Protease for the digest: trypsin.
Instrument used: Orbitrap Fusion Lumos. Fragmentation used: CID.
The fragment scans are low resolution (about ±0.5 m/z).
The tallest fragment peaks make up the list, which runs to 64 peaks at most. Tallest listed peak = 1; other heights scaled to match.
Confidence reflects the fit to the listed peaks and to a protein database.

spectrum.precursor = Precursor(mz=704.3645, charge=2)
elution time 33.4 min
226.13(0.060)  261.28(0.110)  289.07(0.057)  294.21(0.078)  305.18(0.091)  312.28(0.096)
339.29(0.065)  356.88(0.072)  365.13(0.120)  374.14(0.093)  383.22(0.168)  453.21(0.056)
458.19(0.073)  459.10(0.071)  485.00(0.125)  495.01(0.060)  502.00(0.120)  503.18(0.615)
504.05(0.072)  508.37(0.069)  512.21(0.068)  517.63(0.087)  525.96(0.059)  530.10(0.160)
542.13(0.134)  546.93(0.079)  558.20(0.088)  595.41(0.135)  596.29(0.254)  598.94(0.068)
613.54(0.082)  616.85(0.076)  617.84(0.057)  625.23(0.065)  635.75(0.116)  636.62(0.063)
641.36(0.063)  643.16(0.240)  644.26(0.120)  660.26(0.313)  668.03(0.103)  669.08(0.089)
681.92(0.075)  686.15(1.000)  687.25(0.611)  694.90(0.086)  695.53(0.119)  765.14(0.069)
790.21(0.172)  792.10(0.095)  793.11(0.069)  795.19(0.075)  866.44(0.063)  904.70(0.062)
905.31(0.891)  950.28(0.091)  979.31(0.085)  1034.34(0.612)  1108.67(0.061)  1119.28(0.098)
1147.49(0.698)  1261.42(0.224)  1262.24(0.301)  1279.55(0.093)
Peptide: RGGLSATFDELNK
Reliability: 99%
PTMs: none; Elemental formula: C60H98N18O21; Calculated mass: 1406.7154 Da; Precursor error: -0.7 ppm; Intensity explained: 44%; Bonds covered: 7 of 12; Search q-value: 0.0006; Precursor neutral mass: 1406.714 Da; Residues the ladder does not order: R1-A6
Annotation:
y3 374.14
y6^2 383.22
b5-H2O 453.21
y4-H2O 485.00
y4 503.18
y4 13C 504.05
b10^2 517.63
b6 542.13
b7-H2O 625.23
b7 643.16
b7 13C 644.26
parent-H2O^2 695.53
y6 765.14
b8 790.21
y7 866.44
b9 905.31
b10 1034.34
b11 1147.49
b12 1261.42